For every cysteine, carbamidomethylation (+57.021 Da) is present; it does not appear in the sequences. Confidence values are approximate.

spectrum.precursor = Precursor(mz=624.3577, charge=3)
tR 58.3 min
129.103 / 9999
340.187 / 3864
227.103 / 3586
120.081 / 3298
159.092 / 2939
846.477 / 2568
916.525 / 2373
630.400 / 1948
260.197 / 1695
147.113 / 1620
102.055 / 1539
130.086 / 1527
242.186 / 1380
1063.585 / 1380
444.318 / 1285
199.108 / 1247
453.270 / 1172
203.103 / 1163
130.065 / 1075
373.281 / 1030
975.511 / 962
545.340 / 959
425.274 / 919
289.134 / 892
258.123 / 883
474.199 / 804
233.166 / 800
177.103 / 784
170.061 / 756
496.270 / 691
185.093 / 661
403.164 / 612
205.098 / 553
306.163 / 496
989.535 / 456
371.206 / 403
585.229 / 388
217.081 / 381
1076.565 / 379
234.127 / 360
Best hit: LKPELLTTESEWALLK (0.99)
Formula: C87H143N19O26 | Precursor mass error: +3.3 ppm | Bond coverage: 9 of 15 | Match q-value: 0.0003 | Protein: Arginine--tRNA ligase (argS, S6A824) | Residues: 496-511 | Precursor neutral mass: 1870.051 Da | Order taken from the database: L1-K2, P3-T7, S10-E11
Fragment matches: 102.055 = imm. E, 129.103 = y1-H2O+, 130.086 = y1-NH3+, 147.113 = y1+, 159.092 = imm. W, 242.186 = b2+, 260.197 = y2+, 340.187 = PEL internal, 371.206 = WAL internal, 373.281 = y3+, 403.164 = SEW internal, 444.318 = y4+, 453.270 = PELL internal, 474.199 = SEWA internal, 630.400 = y5+, 846.477 = y7+, 975.511 = y8+, 1076.565 = y9+

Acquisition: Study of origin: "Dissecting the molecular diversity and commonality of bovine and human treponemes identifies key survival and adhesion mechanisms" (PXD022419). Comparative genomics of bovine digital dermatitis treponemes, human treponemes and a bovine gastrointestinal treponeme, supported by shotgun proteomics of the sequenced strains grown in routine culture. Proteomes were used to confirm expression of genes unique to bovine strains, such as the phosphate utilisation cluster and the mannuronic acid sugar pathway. Recorded for this sample: organism: Treponema pedis; material: cell pellet. Protein cleavage by trypsin. Acquisition was done on Q Exactive.